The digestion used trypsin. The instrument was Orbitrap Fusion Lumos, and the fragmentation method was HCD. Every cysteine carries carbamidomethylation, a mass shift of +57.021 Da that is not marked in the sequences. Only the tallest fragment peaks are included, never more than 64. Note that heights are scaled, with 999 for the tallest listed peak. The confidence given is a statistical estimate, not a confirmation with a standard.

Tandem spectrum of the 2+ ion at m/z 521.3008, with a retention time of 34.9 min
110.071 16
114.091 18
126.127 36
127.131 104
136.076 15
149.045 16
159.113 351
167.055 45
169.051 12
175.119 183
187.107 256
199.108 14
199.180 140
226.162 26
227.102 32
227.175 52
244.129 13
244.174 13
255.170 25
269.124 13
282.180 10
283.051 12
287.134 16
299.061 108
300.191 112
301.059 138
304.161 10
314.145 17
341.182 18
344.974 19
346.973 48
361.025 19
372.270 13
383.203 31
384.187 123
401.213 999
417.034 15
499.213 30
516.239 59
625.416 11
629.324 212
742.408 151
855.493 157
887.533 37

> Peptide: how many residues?
Residues: 9.

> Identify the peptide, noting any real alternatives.
SVLILDPER
Confidence: confident

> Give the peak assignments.
401.213: y3, 159.113: a2, 187.107: b2, 629.324: y5, 175.119: y1, 855.493: y7, 742.408: y6, 199.180: internal-LI-CO, 384.187: y3-NH3, 300.191: b3, 516.239: y4, 227.175: internal-LI, 227.102: internal-PE, 383.203: y3-H2O, 499.213: y4-NH3, 287.134: y2-NH3, 199.108: internal-PE-CO, 304.161: y2, 282.180: b3-H2O